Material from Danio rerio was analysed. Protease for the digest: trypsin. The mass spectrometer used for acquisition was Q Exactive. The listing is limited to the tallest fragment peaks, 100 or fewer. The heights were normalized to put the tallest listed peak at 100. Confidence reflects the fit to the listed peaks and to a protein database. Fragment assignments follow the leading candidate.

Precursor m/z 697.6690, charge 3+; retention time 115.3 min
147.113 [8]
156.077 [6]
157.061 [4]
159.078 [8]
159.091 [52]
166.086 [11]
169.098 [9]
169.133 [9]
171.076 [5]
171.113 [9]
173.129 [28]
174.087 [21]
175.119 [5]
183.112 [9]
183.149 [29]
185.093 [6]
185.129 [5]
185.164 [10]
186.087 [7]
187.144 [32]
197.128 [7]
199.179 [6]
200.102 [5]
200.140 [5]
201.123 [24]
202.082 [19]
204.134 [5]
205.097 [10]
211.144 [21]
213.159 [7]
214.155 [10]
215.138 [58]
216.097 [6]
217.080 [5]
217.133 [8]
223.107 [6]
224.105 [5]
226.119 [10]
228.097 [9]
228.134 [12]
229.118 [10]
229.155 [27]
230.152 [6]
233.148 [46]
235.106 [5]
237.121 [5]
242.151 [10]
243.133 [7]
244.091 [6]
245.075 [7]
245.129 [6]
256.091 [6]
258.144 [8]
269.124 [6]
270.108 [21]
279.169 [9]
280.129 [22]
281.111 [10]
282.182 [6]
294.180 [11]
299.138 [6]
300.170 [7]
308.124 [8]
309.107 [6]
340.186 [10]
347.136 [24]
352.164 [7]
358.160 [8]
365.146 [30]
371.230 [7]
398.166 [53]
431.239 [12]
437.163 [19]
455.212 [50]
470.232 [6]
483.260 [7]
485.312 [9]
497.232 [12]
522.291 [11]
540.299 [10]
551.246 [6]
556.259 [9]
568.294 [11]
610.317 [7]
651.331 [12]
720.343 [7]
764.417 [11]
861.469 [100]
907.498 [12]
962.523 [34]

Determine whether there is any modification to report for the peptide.
The answer is no.

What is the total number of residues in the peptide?
Residue count: 19.

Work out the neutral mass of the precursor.
Evaluating 3 × (m/z − 1.00728) gives 2089.985 Da.

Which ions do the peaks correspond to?
y7 at 861.469 | PLED internal at 455.212 | y8 at 962.523 | b3 at 365.146 | b3-H2O at 347.136 | a2 at 174.087 | b2 at 202.082 | y5 at 651.331 | y7^2+ at 431.239 | PLEDL internal at 568.294 | y4 at 522.291 | y6 at 764.417 | y2 at 294.180 | PLE internal at 340.186 | LED internal at 358.160 | y1 at 147.113 | GGE internal at 244.091 | y3^2+ at 204.134

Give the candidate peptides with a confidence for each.
NSYYGGESASITPLEDLFK (confidence 99%)

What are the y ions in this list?
y1, y2, y3, y4, y5, y6, y7 and y8.

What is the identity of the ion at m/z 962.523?
That's y8 at m/z 962.523, in other words the last 8 residues (TPLEDLFK), charge 1+.

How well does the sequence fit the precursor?
Since the calculated m/z is 697.6687, the error works out to +0.4 ppm.

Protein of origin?
Rab GDP dissociation inhibitor (gdi2, Q7ZVL9), residues 36 to 54.